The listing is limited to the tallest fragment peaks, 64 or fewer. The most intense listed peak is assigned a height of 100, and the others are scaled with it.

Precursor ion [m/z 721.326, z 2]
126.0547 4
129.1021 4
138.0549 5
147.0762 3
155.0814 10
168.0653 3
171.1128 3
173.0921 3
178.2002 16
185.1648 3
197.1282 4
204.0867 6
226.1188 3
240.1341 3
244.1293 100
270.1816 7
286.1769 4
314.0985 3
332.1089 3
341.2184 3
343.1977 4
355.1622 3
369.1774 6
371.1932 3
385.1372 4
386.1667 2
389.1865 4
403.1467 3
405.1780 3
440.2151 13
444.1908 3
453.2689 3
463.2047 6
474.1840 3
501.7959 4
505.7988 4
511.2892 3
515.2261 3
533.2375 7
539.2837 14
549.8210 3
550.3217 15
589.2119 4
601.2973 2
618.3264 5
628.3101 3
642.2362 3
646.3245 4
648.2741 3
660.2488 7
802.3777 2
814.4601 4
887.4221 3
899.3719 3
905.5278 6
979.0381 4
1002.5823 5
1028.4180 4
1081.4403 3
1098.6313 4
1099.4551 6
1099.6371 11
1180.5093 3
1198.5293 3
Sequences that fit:
1. DDTAADAPAAEAVPGA, secure, 99%
Modified residues: none
Calculated mass: 1440.6369 Da
Explained intensity: 51%
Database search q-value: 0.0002
Protein: Small ribosomal subunit protein eS1 (LOC112274112, A9T7N1)
Protein positions: 249-264
Taxon: Physcomitrium patens
Neutral mass: 1440.637 Da
Residues the ladder does not order: D1-T3, P8-A10, G15-A16
Annotation: 147.0762: y2+, 226.1188: y3-H2O+, 240.1341: internal APA, 244.1293: y3+, 314.0985: b3-H2O+, 332.1089: b3+, 343.1977: y4+, 355.1622: internal ADAP, 369.1774: internal PAAE, 371.1932: internal AEAV, 385.1372: b4-H2O+, 403.1467: b4+, 440.2151: internal PAAEA, 474.1840: b5+, 539.2837: internal PAAEAV, 589.2119: b6+, 642.2362: b7-H2O+, 660.2488: b7+, 899.3719: b10+, 1028.4180: b11+, 1081.4403: b12-H2O+, 1099.4551: b12+, 1180.5093: b13-H2O+, 1198.5293: b13+

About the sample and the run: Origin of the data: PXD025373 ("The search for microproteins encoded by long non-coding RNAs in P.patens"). Material from Physcomitrium patens was analysed. Experimental condition: material: gametophore; extract: endogenous peptides. Measurement was carried out with no protease digestion. Fragment spectra were generated by HCD and measured on Q Exactive HF.